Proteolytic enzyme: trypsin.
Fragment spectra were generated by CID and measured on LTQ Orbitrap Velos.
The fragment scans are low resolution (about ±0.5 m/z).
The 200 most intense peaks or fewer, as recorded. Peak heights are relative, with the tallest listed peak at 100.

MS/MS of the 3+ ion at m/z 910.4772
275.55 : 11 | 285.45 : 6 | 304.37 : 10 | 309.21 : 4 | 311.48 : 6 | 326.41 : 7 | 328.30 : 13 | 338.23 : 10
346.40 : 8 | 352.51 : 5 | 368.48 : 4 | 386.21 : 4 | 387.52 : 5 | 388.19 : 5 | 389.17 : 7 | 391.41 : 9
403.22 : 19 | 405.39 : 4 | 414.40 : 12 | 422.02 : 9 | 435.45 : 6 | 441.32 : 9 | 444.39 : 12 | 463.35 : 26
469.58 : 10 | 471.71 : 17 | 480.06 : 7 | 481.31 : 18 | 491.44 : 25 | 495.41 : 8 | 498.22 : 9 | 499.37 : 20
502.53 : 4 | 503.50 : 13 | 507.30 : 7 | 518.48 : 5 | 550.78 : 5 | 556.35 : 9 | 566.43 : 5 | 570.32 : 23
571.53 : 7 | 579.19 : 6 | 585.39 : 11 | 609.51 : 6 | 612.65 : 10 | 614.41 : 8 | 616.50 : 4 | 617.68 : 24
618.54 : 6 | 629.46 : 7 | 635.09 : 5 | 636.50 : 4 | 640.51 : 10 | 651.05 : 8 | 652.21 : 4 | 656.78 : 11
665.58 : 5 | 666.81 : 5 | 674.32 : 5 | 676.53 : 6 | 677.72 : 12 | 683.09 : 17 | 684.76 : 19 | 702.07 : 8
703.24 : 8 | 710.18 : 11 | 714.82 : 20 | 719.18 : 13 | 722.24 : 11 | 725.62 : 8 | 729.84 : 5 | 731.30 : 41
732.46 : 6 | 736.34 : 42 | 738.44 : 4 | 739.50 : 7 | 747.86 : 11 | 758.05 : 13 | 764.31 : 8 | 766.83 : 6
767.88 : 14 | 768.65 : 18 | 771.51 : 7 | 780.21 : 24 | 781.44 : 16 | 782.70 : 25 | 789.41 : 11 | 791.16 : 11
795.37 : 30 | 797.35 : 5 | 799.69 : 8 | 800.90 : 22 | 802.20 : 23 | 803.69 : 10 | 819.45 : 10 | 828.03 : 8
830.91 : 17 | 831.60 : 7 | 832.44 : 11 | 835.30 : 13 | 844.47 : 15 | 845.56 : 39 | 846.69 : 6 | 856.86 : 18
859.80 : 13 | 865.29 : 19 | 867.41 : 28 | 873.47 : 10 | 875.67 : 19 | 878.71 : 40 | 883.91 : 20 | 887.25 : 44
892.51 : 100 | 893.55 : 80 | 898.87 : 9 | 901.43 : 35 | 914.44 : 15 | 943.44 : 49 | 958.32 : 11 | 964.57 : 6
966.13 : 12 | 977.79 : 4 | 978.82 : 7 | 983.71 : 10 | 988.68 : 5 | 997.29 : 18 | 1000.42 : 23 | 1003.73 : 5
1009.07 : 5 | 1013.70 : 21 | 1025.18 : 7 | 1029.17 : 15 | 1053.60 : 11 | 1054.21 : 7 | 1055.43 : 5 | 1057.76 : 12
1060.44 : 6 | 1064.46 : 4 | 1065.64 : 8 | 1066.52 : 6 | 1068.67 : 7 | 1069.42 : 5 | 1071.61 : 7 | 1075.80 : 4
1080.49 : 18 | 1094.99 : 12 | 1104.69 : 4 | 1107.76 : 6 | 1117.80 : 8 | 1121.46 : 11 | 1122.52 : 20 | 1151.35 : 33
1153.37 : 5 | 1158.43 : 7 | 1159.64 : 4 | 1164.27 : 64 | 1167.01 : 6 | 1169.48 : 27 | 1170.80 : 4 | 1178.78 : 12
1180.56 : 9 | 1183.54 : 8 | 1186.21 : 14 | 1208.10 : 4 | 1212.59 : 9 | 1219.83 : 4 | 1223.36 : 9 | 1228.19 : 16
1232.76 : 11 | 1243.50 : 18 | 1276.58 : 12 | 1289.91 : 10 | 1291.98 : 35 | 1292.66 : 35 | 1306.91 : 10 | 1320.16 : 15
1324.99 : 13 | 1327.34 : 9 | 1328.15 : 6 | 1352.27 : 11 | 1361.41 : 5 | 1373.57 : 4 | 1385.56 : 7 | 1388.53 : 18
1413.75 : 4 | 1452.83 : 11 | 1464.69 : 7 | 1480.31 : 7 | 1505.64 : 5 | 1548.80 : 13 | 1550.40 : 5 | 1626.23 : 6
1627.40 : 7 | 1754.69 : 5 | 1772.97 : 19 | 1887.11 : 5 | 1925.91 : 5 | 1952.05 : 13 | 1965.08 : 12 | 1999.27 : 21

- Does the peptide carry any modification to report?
  No, none to report.

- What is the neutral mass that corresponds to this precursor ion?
  A neutral mass of 2728.410 Da follows from (m/z − 1.00728) × 3.

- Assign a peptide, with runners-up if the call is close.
  1. VLDGTGAGSNAGVLDGLQFIINDVQQK	0.99

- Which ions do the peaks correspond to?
  b3 = 328.30, y3-NH3 = 386.21, y3 = 403.22, b7 = 614.41, y12 2+ = 702.07, y6 = 731.30, y6 iso1 = 732.46, y7 = 844.47, b19 2+ = 887.25, b11 or b20 2+ = 943.44, b12 = 1000.42, y9 = 1104.69, y22 2+ = 1122.52, b24 2+ = 1164.27, b14 = 1212.59, b25 2+ = 1228.19, y10 = 1232.76, b26 2+ = 1291.98, b19 = 1772.97

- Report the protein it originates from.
  Peptidase S8/S53 domain-containing protein (BN1723_015538, A0A0G4MZK0), residues 340 to 366 (not unique: other genes encoding it, 5).

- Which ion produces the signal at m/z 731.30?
  The peak at m/z 731.30 is assigned to y6, which represents the last 6 residues (NDVQQK), charge 1+.

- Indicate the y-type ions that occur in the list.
  y3, y6, y7, y9, y10, y12 and y22.

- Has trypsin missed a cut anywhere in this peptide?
  No.